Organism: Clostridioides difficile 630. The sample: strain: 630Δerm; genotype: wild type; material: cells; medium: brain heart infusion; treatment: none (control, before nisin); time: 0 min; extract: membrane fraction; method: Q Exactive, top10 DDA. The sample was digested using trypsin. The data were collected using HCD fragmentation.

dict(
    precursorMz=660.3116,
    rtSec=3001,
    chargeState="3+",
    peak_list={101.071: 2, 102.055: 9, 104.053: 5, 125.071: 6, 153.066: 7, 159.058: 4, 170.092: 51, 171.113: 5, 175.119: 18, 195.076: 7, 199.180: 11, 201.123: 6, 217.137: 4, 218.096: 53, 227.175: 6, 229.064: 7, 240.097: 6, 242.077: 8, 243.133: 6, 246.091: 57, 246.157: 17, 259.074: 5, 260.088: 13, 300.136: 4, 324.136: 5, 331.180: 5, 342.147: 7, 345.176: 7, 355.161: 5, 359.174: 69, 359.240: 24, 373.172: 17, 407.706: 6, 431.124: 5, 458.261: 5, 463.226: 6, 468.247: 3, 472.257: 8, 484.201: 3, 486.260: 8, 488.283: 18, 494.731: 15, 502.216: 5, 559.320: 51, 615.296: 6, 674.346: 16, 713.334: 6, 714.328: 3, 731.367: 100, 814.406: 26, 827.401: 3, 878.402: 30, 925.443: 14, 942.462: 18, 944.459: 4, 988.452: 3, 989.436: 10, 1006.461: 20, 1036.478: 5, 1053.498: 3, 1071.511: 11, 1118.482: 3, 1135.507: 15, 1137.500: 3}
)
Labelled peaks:
175.119 → y1 +R
246.157 → y2 +A
359.240 → y3 +L
488.283 → y4 +E
559.320 → y5 +A
674.346 → y6 +D
731.367 → y7 +G
878.402 → y8 +M[Oxidation]
1006.461 → y9 +Q
1135.507 → y10 +E
246.091 → b2 +NM
359.174 → b3 +L
472.257 → b4 +L
814.406 → y8-CH4SO
942.462 → y9-CH4SO
988.452 → y9-H2O
989.436 → y9-NH3
494.731 → y9-H2O 2+
1071.511 → y10-CH4SO
1118.482 → y10-NH3
229.064 → b2-NH3
342.147 → b3-NH3
713.334 → b7-H2O
827.401 → b8-NH3
218.096 → a2
331.180 → a3
171.113 → int(LG)
199.180 → int(LL-CO)
227.175 → int(LL)
242.077 → int(GSD-H2O)
243.133 → int(LE)
260.088 → int(GSD)
373.172 → int(LGSD)
101.071 → immonium Q
102.055 → immonium E
104.053 → immonium M
Call: NMLLGSDLEQM[Oxidation]GDAELAR (very high, 99%)
Modified residues: oxidation on M11; Monoisotopic mass: 1977.9136 Da; Share of listed intensity explained: 78%; Backbone bonds with an ion: 13 of 17; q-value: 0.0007; From protein: Magnesium-transporting ATPase, P-type 1 (mgtA, Q180M0); Taxon: Clostridioides difficile; Observed mass: 1977.913 Da; Stretches of unproven order: N1-M2, G5-L8